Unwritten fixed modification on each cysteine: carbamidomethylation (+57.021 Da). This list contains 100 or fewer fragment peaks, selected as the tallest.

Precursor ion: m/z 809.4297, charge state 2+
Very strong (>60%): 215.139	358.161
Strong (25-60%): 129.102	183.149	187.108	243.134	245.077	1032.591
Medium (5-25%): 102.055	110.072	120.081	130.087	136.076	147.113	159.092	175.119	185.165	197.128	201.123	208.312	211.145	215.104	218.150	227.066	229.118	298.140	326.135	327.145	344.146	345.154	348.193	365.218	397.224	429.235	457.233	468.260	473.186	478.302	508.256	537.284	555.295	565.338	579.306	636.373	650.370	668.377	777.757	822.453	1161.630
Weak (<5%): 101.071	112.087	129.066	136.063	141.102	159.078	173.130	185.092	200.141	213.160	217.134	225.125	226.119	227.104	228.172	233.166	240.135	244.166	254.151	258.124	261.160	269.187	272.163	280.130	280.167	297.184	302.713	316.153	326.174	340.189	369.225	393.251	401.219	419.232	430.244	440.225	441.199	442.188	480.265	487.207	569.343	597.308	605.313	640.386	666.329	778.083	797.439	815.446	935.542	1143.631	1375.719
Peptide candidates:
#1 IEDVEPIWASLFAK | 99%
Modifications: none
Calculated mass: 1616.8450 Da
Matched intensity: 79%
Backbone bonds with an ion: 12 of 13
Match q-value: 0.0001
Protein match: Large ribosomal subunit protein P1 (NCU08960, Q7S796)
Position in protein: 36-49
Protein's organism: Neurospora crassa
Measured neutral mass: 1616.845 Da
Identified fragments:
b3: 358.161
a2: 215.139
b2: 243.134
internal DV-CO: 187.108
y9: 1032.591
internal PI-CO: 183.149
internal ED: 245.077
y1-H2O: 129.102
y7: 822.453
internal PI: 211.145
internal DV: 215.104
internal PIWA: 468.260
y5: 565.338
imm F: 120.081
internal PIW: 397.224
internal EDV: 344.146
y6: 636.373
y3: 365.218
imm W: 159.092
a4: 429.235
y2: 218.150
internal PIWAS: 555.295
internal VE: 229.118
y1: 147.113
imm E: 102.055
y4: 478.302
internal EDV-H2O: 326.135
y2-NH3: 201.123
internal WAS-H2O: 327.145
internal WAS: 345.154
y1-NH3: 130.087
internal PIWASL: 668.377
internal ED-H2O: 227.066
internal EDVE: 473.186
y3-NH3: 348.193
b4: 457.233
y10: 1161.630
internal ASL-H2O: 254.151
b2-H2O: 225.125
internal WA: 258.124
internal EP: 227.104
internal LF: 261.160
internal ASLF: 419.232
internal ASL: 272.163
y8: 935.542
y2-H2O: 200.141
y12: 1375.719
internal VEP: 326.174
y10-H2O: 1143.631
internal LF-CO: 233.166
internal EPI: 340.189
internal DVEP: 441.199
internal AS: 159.078

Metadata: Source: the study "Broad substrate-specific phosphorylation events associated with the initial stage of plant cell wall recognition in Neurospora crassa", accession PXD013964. Origin (species): Neurospora crassa. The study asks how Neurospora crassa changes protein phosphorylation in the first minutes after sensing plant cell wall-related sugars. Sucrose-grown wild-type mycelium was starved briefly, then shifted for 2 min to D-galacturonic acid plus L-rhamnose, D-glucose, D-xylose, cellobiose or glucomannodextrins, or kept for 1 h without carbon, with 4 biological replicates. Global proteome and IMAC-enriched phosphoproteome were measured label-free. The proteins underwent trypsin digestion. The instrument used was Q Exactive.